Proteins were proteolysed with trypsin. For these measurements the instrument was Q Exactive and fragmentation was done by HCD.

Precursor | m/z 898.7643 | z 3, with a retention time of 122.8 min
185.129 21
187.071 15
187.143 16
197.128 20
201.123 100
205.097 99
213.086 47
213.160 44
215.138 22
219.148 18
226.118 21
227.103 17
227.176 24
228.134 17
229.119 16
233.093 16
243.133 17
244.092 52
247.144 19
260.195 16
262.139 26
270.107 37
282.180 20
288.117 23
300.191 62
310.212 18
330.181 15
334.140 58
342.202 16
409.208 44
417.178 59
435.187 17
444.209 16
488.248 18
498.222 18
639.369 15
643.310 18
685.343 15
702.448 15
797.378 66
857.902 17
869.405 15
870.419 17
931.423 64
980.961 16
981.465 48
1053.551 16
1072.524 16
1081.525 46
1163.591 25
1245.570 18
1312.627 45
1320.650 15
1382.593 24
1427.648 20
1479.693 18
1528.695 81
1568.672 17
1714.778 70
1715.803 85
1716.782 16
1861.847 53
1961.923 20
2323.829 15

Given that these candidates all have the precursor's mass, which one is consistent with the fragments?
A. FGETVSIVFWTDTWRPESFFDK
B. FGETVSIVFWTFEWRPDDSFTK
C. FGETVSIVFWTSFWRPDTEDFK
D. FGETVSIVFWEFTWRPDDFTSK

A, that is, FGETVSIVFWTDTWRPESFFDK. Count of matched b and y ions: 15 for A, 10 for B, 11 for C and 9 for D.

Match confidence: 99%
Identified fragments:
b2 205.097
y12 1528.695
y13 1714.778
y14++ 931.423
internal-VSI 300.191
b4-H2O 417.178
b3 334.140
y14 1861.847
y10 1312.627
y3 409.208
internal-GET-H2O 270.107
y2 262.139
internal-GET 288.117
internal-VSI-H2O 282.180
y11 1427.648
y5 643.310
b4 435.187
y13++ 857.902
y15++ 980.961
y17-NH3++ 1072.524
y7 869.405